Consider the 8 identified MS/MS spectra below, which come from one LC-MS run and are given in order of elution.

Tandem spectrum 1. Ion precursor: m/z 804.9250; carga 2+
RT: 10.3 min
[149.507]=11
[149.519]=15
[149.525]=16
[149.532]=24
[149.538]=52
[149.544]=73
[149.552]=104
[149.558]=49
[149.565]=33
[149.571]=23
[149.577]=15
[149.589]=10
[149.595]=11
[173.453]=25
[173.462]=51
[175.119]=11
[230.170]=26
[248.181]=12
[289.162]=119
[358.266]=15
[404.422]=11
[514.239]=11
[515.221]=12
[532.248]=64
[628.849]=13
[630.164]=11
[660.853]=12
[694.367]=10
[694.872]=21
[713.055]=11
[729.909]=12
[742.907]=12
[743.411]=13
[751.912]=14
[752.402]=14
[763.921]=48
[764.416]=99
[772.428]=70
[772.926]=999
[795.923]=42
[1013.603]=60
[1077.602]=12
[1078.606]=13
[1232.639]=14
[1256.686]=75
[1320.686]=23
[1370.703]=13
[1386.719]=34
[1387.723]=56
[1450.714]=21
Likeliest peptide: (+229.16)-M(+15.99)VEK(+229.16)DQDGGR, probability 90%
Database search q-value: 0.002
Observed mass: 1607.835 Da
Matched peaks:
- y1, 175.119
- intact tag, 230.170
- y3, 289.162
- y5-H2O, 514.239
- y5-NH3, 515.221
- y5, 532.248
- b7++, 660.853
- prec-CH4SO++, 772.926
- prec-H2O++, 795.923
- b5-CH4SO, 1013.603
- b5, 1077.602
- b5 isotope, 1078.606
- y9, 1232.639
- b7-CH4SO, 1256.686
- b7, 1320.686

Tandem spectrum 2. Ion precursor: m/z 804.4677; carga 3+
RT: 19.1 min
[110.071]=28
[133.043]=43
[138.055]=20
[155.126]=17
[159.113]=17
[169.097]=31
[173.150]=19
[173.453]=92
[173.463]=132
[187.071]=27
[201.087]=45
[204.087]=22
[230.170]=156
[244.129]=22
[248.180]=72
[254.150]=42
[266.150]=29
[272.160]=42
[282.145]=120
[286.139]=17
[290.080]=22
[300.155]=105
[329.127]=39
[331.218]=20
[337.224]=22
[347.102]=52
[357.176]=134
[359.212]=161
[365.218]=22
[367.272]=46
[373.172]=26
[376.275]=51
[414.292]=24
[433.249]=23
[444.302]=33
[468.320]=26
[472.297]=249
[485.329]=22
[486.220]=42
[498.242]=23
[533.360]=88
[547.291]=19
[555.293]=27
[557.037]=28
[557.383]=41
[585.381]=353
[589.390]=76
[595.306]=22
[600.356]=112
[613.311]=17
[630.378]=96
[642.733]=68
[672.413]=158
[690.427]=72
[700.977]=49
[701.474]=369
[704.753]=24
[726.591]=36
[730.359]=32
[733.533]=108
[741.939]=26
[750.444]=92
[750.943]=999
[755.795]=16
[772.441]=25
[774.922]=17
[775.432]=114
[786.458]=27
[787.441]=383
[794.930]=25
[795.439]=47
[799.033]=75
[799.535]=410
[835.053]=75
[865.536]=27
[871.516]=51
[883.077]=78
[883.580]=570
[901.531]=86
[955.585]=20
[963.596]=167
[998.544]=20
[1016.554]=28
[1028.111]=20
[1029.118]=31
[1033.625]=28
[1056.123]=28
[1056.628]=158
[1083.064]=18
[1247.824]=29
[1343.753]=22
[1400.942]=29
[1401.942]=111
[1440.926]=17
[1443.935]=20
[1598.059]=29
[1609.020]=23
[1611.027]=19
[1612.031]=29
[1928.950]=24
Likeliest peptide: (+42.01)-ASVGEC(+57.02)PAPVPVK(+229.16)DK(+229.16)K(+229.16), probability 99%
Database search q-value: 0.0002
Observed mass: 2410.381 Da
Matched peaks:
- imm. C(cam), 133.043
- b2, 201.087
- intact tag, 230.170
- internal SVG, 244.129
- internal PAP, 266.150
- a3, 272.160
- b3-H2O, 282.145
- internal VGE, 286.139
- b3, 300.155
- internal C(+57.02)PA, 329.127
- internal GEC(+57.02), 347.102
- b4, 357.176
- internal PAPV, 365.218
- y2++, 367.272
- internal SVGE, 373.172
- y1, 376.275
- b5, 486.220
- y6++, 701.474
- y13+++, 704.753
- y2, 733.533
- y8++, 799.535
- y9++, 835.053
- internal PVPVK(+229.16)D, 865.536
- y10++, 883.580
- y11++, 963.596
- y12++, 1028.111
- y13++, 1056.628
- y6, 1401.942
- y8, 1598.059

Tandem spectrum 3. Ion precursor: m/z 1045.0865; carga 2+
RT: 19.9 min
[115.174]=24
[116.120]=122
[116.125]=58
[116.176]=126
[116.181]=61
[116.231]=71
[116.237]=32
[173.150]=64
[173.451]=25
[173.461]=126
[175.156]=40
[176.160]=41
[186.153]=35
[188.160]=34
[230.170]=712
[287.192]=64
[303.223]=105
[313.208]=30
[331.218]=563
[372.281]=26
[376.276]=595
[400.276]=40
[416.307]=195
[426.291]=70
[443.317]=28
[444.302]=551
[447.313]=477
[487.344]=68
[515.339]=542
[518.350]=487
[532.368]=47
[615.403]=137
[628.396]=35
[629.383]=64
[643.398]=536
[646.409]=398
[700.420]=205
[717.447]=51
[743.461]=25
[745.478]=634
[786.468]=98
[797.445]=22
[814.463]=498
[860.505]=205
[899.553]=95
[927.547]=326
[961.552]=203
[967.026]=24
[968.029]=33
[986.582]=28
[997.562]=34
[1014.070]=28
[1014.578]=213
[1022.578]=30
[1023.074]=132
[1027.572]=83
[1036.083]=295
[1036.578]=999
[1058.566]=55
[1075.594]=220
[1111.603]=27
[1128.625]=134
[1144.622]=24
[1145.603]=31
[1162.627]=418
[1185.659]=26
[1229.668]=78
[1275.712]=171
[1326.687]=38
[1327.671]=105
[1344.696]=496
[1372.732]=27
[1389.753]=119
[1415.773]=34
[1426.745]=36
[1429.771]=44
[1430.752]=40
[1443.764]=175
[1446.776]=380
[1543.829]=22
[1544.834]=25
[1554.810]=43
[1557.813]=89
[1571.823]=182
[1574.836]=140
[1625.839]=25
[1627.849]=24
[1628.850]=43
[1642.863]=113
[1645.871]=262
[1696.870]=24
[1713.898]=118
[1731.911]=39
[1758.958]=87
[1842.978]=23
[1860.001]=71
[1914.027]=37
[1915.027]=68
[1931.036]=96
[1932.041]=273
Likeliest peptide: (+229.16)-TIAQGNLSNTDVQAAK(+229.16), probability 99%
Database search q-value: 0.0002
Observed mass: 2088.158 Da
Matched peaks:
- intact tag, 230.170
- a1, 303.223
- b1, 331.218
- y1, 376.276
- a2, 416.307
- b2-H2O, 426.291
- b2, 444.302
- y2, 447.313
- a3, 487.344
- b3, 515.339
- y3, 518.350
- a4, 615.403
- y4-H2O, 628.396
- y4-NH3, 629.383
- b4, 643.398
- y4, 646.409
- b5, 700.420
- y5, 745.478
- a6, 786.468
- b6, 814.463
- y6, 860.505
- a7, 899.553
- b7, 927.547
- y7, 961.552
- a8, 986.582
- b8, 1014.578
- prec-H2O++, 1036.083
- prec-NH3++, 1036.578
- y8-NH3, 1058.566
- y8, 1075.594
- b9-NH3, 1111.603
- b9, 1128.625
- y9-H2O, 1144.622
- y9-NH3, 1145.603
- y9, 1162.627
- b10, 1229.668
- y10, 1275.712
- b11-H2O, 1326.687
- b11-NH3, 1327.671
- b11, 1344.696
- y11-NH3, 1372.732
- y11, 1389.753
- a12, 1415.773
- b12-NH3, 1426.745
- b12, 1443.764
- y12, 1446.776
- a13, 1543.829
- a13 isotope, 1544.834
- b13-NH3, 1554.810
- y13-NH3, 1557.813
- b13, 1571.823
- y13, 1574.836
- b14-NH3, 1625.839
- y14-H2O, 1627.849
- y14-NH3, 1628.850
- b14, 1642.863
- y14, 1645.871
- b15-NH3, 1696.870
- b15, 1713.898
- y15, 1758.958

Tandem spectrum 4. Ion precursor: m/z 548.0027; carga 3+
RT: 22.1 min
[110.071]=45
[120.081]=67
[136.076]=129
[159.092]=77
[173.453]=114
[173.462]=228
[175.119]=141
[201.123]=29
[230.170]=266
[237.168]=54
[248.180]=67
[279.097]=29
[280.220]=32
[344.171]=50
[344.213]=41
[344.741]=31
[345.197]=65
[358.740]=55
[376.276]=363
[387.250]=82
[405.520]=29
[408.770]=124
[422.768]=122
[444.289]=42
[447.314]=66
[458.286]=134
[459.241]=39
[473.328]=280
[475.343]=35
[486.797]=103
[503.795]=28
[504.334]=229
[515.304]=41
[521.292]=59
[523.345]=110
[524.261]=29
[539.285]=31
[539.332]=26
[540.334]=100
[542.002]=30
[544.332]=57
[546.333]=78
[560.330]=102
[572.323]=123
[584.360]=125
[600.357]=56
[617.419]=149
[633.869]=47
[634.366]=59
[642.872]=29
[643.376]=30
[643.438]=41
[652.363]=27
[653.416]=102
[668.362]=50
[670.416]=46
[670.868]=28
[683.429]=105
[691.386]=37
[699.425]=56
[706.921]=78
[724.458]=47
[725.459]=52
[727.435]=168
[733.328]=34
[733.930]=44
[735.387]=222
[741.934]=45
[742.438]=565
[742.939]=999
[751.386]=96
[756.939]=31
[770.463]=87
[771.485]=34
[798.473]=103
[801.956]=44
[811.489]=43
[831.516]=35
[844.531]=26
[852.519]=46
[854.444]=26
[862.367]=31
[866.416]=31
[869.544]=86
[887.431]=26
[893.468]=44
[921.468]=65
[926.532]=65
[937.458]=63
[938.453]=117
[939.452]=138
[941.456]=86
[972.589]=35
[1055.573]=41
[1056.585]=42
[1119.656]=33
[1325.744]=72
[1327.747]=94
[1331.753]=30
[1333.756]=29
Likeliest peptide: (+229.16)-K(+229.16)EGAAGFFK(+229.16), probability 99%
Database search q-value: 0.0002
Observed mass: 1640.986 Da
Matched peaks:
- imm. F, 120.081
- intact tag, 230.170
- b2++, 358.740
- y1, 376.276
- b3++, 387.250
- b4++, 422.768
- b5++, 458.286
- b6++, 486.797
- y2, 523.345
- prec-H2O+++, 542.002
- b7++, 560.330
- b8++, 633.869
- b8++ isotope, 634.366
- y3, 670.416
- y4, 727.435
- y5, 798.473
- b4, 844.531
- y7, 926.532
- b6, 972.589
- y8, 1055.573
- y8 isotope, 1056.585
- b7, 1119.656

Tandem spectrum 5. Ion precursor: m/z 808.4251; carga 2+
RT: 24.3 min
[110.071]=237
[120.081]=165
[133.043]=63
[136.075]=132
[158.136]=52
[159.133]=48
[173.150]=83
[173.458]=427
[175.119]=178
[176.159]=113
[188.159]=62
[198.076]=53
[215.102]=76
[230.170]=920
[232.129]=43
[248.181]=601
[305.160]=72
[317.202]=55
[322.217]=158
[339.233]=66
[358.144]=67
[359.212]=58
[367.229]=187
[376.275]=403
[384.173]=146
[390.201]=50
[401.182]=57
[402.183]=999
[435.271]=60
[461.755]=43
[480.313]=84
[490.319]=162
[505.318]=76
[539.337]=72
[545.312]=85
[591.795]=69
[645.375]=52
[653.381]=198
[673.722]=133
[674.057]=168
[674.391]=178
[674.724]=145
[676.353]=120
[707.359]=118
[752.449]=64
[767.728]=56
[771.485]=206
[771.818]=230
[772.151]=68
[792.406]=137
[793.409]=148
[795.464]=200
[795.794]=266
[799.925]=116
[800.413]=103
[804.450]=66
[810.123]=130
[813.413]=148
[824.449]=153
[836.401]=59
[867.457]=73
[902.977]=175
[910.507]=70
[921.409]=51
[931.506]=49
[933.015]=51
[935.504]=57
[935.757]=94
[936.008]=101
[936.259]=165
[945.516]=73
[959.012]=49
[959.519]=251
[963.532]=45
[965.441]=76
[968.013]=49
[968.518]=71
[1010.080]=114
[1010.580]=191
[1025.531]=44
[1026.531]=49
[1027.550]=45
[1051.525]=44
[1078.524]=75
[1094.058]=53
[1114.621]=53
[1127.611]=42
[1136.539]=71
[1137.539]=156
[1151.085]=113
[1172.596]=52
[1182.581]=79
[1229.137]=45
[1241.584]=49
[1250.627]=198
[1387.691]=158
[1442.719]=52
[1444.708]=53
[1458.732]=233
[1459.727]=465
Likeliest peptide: (+229.16)-HLNTEPMEIFR, probability 90%
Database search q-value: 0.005
Observed mass: 1614.836 Da
Matched peaks:
- imm. H, 110.071
- imm. F, 120.081
- y1, 175.119
- intact tag, 230.170
- y2-NH3, 305.160
- a1, 339.233
- b1, 367.229
- y3, 435.271
- b2, 480.313
- y6, 792.406
- b5, 824.449
- y9, 1136.539

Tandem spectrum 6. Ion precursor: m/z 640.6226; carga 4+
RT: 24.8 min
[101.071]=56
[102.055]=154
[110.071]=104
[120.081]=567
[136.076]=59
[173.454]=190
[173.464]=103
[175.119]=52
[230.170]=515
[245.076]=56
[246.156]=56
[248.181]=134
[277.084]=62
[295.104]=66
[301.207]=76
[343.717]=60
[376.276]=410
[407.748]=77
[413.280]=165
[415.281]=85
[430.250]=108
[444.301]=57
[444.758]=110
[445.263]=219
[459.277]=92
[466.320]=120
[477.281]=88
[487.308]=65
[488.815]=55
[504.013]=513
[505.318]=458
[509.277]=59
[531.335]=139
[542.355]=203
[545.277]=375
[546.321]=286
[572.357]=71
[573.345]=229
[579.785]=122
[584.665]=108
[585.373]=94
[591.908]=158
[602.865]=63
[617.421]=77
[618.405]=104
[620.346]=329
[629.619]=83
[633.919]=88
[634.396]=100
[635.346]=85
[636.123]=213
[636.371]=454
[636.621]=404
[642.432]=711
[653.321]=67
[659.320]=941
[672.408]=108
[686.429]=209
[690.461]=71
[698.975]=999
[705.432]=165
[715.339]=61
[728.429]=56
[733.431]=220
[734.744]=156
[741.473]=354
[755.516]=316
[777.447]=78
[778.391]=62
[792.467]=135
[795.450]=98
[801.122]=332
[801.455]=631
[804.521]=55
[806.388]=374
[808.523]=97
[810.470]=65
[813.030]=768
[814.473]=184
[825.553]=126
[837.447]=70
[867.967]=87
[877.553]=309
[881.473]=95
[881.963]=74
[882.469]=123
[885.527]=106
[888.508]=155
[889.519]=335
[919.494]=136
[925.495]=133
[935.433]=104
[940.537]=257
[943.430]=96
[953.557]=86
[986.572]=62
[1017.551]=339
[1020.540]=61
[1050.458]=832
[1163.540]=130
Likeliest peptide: (+229.16)-AEDNFEDIITK(+229.16)PPVRK(+229.16), probability 99%
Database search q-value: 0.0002
Observed mass: 2558.461 Da
Matched peaks:
- imm. E, 102.055
- imm. F, 120.081
- intact tag, 230.170
- internal ED, 245.076
- b1, 301.207
- y1, 376.276
- y5++, 413.280
- b2, 430.250
- y8+++, 466.320
- y9+++, 504.013
- y10+++, 542.355
- b3, 545.277
- y11+++, 585.373
- y6++, 591.908
- y7-NH3++, 633.919
- y12+++, 634.396
- prec-H2O++++, 636.123
- prec-NH3++++, 636.371
- prec-NH3++++ isotope, 636.621
- y7++, 642.432
- b4, 659.320
- y13+++, 672.408
- y8-NH3++, 690.461
- y8++, 698.975
- y9++, 755.516
- a5, 778.391
- y10-NH3++, 804.521
- b5, 806.388
- y5-NH3, 808.523
- y10++, 813.030
- y5, 825.553
- b11++, 867.967
- y11++, 877.553
- b6, 935.433
- b7, 1050.458
- b8, 1163.540

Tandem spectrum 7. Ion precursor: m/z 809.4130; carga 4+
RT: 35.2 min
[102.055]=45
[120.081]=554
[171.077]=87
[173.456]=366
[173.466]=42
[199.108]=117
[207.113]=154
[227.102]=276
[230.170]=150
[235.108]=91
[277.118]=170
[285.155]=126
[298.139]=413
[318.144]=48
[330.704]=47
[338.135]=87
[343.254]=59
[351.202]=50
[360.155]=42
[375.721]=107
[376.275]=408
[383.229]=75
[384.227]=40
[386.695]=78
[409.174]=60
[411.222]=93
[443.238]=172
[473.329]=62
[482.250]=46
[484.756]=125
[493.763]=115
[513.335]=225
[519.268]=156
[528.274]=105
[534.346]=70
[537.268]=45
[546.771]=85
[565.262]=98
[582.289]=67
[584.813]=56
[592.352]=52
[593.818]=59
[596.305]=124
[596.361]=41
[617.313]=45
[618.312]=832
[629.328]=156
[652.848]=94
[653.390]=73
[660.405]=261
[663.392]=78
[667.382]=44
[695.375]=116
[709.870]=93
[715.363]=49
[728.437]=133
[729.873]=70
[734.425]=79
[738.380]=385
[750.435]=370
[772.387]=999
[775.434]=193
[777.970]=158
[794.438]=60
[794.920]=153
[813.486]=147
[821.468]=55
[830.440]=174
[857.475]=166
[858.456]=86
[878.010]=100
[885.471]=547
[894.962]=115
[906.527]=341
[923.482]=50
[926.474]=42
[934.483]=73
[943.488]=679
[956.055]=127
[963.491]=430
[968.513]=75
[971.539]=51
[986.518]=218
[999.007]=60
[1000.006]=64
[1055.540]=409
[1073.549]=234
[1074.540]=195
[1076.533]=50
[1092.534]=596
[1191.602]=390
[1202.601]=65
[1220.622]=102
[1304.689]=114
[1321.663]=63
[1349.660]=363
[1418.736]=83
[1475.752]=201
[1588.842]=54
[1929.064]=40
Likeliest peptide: (+229.16)-IC(+57.02)DPGLTSFEPEALGNLVEGMDFHK(+229.16), probability 99%
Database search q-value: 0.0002
Observed mass: 3233.623 Da
Matched peaks:
- imm. E, 102.055
- imm. F, 120.081
- internal EP-CO, 199.108
- internal SF-CO, 207.113
- internal EP, 227.102
- intact tag, 230.170
- internal SF, 235.108
- internal FE, 277.118
- internal LGN, 285.155
- internal PEA, 298.139
- y3++, 330.704
- b1, 343.254
- y1, 376.275
- internal GNLV, 384.227
- internal PEAL, 411.222
- y6++, 482.250
- y2, 513.335
- y7++, 546.771
- internal PEALGN, 582.289
- y8++, 596.305
- b3, 618.312
- y15+++, 629.328
- y9++, 652.848
- y3, 660.405
- y10++, 709.870
- b4, 715.363
- y11-NH3++, 729.873
- y11++, 738.380
- b5, 772.387
- y4, 775.434
- y12++, 794.920
- y13++, 830.440
- a6, 857.475
- b6, 885.471
- y14++, 894.962
- y15-H2O++, 934.483
- y15++, 943.488
- y6, 963.491
- b7-H2O, 968.513
- b7, 986.518
- y16-H2O++, 999.007
- b8-H2O, 1055.540
- b8, 1073.549
- y7, 1092.534
- y8, 1191.602
- b9-H2O, 1202.601
- b9, 1220.622
- y9, 1304.689
- a10, 1321.663
- b10, 1349.660
- y10, 1418.736
- y11, 1475.752
- y12, 1588.842

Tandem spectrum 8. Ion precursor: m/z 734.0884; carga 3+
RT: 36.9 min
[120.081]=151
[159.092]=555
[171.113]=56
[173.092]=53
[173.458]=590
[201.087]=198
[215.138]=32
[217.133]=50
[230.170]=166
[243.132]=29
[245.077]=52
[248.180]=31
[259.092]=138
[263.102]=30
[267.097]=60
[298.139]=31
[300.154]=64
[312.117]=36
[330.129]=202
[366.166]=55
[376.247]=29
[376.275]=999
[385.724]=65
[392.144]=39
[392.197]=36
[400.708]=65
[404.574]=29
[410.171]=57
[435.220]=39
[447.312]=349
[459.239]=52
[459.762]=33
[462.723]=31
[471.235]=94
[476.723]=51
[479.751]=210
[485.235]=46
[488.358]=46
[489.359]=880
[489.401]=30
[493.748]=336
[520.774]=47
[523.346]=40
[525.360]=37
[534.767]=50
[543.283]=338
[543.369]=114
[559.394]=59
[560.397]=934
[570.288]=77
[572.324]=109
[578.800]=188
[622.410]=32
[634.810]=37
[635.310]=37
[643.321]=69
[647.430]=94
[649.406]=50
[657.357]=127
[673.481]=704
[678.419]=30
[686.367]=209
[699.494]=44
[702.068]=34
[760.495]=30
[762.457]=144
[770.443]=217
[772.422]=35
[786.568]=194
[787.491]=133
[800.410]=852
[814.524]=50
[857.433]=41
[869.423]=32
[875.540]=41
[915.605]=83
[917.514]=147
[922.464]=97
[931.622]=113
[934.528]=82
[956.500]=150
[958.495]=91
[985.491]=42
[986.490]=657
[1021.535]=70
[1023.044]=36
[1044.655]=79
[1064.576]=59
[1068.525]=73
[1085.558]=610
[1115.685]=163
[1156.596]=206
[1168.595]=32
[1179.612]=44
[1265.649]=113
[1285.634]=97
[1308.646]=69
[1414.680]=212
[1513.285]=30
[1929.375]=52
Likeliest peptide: (+229.16)-NDLNNWVAEEILAIK(+229.16), probability 90%
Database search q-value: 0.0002
Observed mass: 2199.243 Da
Matched peaks:
- imm. W, 159.092
- internal VA, 171.113
- internal AE-CO, 173.092
- internal AE, 201.087
- internal EI-CO, 215.138
- intact tag, 230.170
- internal EI, 243.132
- internal EE, 259.092
- internal VAE, 300.154
- internal AEE-H2O, 312.117
- internal AEE, 330.129
- y1, 376.275
- b2, 459.239
- internal NWVA, 471.235
- y2, 489.359
- y3-NH3, 543.369
- y3, 560.397
- b3, 572.324
- y4, 673.481
- b4, 686.367
- y5, 786.568
- b5, 800.410
- y6, 915.605
- a6, 958.495
- b6, 986.490
- y7, 1044.655
- b7-NH3, 1068.525
- b7, 1085.558
- y8, 1115.685
- b8, 1156.596
- b9, 1285.634
- b10, 1414.680
Apparently also in the isolation window: (+229.16)-LLSPFM(+15.99)PFVTEELFQR, 3+, precursor 733.73. Ions: b5 787.491, y7 922.464, b6 934.528, y8 1021.535, y9 1168.595, y10 1265.649

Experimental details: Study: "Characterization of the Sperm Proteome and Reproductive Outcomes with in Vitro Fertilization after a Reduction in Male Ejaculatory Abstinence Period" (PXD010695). Sample species: Homo sapiens. Sample conditions: material: sperm from semen; clinical group: normal. Proteins were digested with trypsin. The instrument was Orbitrap Fusion, and the fragmentation method was HCD.